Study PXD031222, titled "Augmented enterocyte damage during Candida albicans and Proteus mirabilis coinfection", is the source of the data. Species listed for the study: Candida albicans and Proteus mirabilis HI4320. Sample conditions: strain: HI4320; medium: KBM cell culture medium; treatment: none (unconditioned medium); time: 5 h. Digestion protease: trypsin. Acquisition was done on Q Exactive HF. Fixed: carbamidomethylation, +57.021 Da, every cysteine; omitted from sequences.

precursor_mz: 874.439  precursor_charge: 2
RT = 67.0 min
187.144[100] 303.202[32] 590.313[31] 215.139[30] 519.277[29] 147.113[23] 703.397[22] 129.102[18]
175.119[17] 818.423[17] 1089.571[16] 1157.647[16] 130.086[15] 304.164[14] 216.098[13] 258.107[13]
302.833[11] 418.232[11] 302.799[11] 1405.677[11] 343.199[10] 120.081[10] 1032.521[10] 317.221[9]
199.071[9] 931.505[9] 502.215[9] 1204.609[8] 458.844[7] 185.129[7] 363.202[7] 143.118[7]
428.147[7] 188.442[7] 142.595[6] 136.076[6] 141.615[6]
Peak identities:
129.102,y1-H2O
130.086,y1-NH3
147.113,y1
185.129,int(IA)
187.144,a2
215.139,b2
216.098,int(QS)
303.202,y3
343.199,b3
418.232,y4
519.277,y5
590.313,y6
703.397,y7
818.423,y8
931.505,y9
1089.571,y11
1204.609,y12
1405.677,y14
Assignment: TLQSNDGTLDIATDGVK
Confidence in the match: 99%
Formula: C72H122N20O30
Monoisotopic mass: 1746.8636 Da
Bonds covered: 12 of 16
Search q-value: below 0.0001
Species: Proteus mirabilis
Neutral mass: 1746.863 Da
Order not fixed by the main ion series: T1-L2, S4-N5, G7-T8, G15-V16